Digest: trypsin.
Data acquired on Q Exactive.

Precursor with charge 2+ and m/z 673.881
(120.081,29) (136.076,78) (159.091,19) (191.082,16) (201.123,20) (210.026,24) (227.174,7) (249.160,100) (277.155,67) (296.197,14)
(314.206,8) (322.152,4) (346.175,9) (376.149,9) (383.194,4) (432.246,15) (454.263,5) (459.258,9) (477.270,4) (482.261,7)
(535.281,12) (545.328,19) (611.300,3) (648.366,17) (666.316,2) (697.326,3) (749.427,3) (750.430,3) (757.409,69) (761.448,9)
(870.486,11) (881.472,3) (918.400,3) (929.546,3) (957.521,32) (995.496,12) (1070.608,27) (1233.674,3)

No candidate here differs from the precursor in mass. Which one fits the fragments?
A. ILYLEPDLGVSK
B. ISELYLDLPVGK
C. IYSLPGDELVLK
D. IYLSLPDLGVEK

D fits best. b and y ions matched to peaks: 3 for A, 2 for B, 5 for C and 9 for D.

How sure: almost certain
What each peak is: 136.076 = imm Y | 201.123 = int LS | 249.160 = a2 | 277.155 = b2 | 296.197 = int LSL-H2O | 314.206 = int LSL | 383.194 = int PDLG | 432.246 = y4 | 459.258 = b4-H2O | 477.270 = b4 | 482.261 = int PDLGV | 545.328 = y5 | 611.300 = int PDLGVE | 757.409 = y7 | 870.486 = y8 | 957.521 = y9 | 1070.608 = y10 | 1233.674 = y11
Another precursor seems to contribute: MANIGGGLPYDPAIISVSSR/3 at m/z 673.35, with 535.281 = y5 | 648.366 = y6 | 761.448 = y7 | 929.546 = y9